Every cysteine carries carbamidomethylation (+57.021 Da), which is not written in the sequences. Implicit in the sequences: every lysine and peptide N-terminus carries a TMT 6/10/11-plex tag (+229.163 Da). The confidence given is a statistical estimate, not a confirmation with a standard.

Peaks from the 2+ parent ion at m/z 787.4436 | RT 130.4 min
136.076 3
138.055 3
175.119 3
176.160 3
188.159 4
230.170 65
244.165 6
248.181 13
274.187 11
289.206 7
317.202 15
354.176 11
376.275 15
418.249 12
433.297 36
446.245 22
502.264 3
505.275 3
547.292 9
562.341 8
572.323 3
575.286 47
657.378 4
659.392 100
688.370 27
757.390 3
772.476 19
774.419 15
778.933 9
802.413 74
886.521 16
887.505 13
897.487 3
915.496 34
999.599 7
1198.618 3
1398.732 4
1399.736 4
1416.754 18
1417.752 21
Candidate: SEELNLPEGK
Estimated probability: 99%
PTMs: only the fixed ones
Elemental formula: C63[13C]8H118N14[15N]2O23
Error: -2.4 ppm
Explained intensity: 83%
Bonds covered: 9 of 9
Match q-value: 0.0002
Source protein: Unconventional myosin-XVIIIa (MYO18A, Q92614)
Protein positions: 368-377
Precursor neutral mass: 1572.873 Da
Residues whose order the peaks leave open: none
Annotated peaks:
| m/z | ion |
|---|---|
| 230.170 | tag ion |
| 289.206 | a1 |
| 317.202 | b1 |
| 376.275 | y1 |
| 418.249 | a2 |
| 433.297 | y2 |
| 446.245 | b2 |
| 547.292 | a3 |
| 562.341 | y3 |
| 575.286 | b3 |
| 659.392 | y4 |
| 688.370 | b4 |
| 772.476 | y5 |
| 774.419 | a5 |
| 778.933 | parent-NH3++ |
| 802.413 | b5 |
| 886.521 | y6 |
| 887.505 | a6 |
| 897.487 | b6-H2O |
| 915.496 | b6 |
| 999.599 | y7 |
| 1198.618 | b9 |

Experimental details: Sample source (organism): Homo sapiens. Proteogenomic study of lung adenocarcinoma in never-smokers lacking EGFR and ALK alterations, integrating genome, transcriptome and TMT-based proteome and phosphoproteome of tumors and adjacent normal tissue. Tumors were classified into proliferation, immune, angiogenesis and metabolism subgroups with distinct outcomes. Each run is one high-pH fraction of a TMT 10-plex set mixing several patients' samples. Proteolysis was carried out with trypsin. Mass spectrometer: Q Exactive. Fragmentation method: HCD.